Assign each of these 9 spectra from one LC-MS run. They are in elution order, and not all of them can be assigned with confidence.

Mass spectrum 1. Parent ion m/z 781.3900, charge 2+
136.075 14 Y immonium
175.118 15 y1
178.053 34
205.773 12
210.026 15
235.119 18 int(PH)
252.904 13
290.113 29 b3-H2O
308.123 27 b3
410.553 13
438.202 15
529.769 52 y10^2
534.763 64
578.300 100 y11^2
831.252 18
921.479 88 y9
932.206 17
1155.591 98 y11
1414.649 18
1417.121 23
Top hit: YGSVPHGGYGLGLER [90%]
Monoisotopic mass: 1560.7685 Da; Intensity explained: 65%; Order not shown by the fragments: Y1-S3, G7-E14

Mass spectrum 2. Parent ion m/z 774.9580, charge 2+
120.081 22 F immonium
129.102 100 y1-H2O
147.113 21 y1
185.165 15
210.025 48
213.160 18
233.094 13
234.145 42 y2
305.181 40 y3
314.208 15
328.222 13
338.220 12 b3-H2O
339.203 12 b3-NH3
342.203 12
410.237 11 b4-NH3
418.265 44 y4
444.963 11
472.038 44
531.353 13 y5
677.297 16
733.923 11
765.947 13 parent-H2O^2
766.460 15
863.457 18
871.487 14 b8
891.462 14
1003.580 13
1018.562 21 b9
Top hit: KLNAETTLFIIASK [90%]
Monoisotopic mass: 1547.8923 Da; Intensity explained: 57%; Order not shown by the fragments: K1-L8

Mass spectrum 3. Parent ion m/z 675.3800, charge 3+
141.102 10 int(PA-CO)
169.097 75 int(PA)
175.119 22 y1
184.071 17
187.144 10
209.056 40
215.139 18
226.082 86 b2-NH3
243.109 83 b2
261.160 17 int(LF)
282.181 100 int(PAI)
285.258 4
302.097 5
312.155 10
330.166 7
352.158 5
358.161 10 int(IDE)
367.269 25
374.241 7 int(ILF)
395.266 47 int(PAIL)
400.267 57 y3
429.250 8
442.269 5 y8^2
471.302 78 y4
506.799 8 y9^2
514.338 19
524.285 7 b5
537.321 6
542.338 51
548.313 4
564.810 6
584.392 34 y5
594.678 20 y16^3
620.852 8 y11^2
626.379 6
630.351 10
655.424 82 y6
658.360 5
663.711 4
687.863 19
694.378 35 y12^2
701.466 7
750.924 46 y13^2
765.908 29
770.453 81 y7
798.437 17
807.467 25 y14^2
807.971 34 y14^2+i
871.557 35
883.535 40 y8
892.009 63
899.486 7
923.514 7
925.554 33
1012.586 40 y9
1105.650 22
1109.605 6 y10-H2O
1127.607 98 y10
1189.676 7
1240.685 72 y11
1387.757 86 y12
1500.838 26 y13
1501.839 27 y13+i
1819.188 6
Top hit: NQPAILFIDEIDAIAPKR [99%]
Monoisotopic mass: 2023.1102 Da; Intensity explained: 73%; Order not shown by the fragments: N1-Q2, P3-A4, P16-K17

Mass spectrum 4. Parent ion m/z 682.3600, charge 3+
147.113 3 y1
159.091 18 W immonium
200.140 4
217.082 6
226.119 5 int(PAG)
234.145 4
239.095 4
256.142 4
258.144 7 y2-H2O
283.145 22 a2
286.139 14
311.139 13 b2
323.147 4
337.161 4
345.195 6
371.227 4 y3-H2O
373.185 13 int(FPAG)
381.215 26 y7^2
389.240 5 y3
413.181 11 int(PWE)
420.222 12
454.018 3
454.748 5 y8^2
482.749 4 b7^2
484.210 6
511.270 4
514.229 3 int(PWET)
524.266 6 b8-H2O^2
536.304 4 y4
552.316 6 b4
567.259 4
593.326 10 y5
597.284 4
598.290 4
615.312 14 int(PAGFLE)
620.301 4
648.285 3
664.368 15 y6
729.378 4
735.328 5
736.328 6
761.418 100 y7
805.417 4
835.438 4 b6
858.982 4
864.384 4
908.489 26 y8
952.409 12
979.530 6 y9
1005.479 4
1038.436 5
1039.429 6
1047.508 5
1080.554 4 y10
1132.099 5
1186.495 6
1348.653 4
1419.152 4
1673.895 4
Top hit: FYKLPWETAFPAGFLEK at M+1 [90%]
Monoisotopic mass: 2043.0506 Da; Intensity explained: 66%; Order not shown by the fragments: F1-Y2, K3-L4, P5-W6, L15-E16

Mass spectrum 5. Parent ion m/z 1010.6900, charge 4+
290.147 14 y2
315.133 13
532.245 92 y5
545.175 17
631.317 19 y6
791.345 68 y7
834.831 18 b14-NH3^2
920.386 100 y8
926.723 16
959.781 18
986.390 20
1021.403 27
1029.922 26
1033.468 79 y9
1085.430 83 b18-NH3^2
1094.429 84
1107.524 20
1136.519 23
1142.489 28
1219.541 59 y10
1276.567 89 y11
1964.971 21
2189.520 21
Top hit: QHLSNEMAHYAQDC(cam)WDAEILTSYGWIEC(cam)VGNADR [60%]; else other [40%]

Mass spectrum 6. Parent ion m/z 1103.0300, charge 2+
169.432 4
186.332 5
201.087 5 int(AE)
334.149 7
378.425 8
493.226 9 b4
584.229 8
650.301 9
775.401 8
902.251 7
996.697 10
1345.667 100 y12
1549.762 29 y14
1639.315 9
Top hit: LYDTYGFPADLTQLMAEEK [60%]; else other [40%]

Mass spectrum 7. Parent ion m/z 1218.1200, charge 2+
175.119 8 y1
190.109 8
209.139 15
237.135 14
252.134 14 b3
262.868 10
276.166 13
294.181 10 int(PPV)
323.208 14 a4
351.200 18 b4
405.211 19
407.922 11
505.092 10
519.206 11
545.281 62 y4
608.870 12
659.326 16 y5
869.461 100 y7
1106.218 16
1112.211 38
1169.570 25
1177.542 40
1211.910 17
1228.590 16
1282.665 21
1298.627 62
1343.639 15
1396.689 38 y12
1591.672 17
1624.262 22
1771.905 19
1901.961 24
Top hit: GPPVLAEDFLDINGQPINPWSR [90%]
Monoisotopic mass: 2434.2281 Da; Intensity explained: 38%; Order not shown by the fragments: G1-P3, L5-L10, D11-Q15, P16-I17, P19-S21

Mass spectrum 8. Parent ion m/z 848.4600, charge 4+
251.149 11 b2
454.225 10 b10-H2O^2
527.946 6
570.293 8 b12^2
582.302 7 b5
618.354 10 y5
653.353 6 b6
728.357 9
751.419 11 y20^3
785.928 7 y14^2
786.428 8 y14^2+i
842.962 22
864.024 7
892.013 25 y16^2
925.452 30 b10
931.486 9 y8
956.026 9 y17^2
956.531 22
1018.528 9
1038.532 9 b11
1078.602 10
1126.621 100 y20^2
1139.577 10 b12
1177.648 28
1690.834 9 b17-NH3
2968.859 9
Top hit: HLSMIAGGTGITPMLQVIAAILRDPTDTTQIR [90%]
Monoisotopic mass: 3389.8163 Da; Intensity explained: 70%; Order not shown by the fragments: H1-L2, S3-I5, G7-G10, P13-L15, V17-I18, A19-D24, P25-D27, T28-R32

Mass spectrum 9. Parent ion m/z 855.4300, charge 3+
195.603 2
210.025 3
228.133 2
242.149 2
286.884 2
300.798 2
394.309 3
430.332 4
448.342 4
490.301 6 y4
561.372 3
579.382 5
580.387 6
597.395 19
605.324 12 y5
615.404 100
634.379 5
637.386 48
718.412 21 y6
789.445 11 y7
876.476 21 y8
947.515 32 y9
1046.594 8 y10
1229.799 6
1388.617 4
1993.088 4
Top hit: YVNLSYIGEGAYGMVASALDTITR [90%]
Monoisotopic mass: 2563.2628 Da; Intensity explained: 33%; Order not shown by the fragments: Y1-M14, T21-R24

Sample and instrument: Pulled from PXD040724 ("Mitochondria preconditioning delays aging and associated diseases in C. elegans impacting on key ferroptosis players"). The sample was prepared from Caenorhabditis elegans. About 4000 worms per sample lysed with a TissueLyser II, in-solution tryptic digestion, micro-SPE clean-up, LC-MS/MS on a Q Exactive. Recorded for this sample: material: whole worms; extract: tryptic digest of worm lysate. enzyme=trypsin. Instrument used: Q Exactive.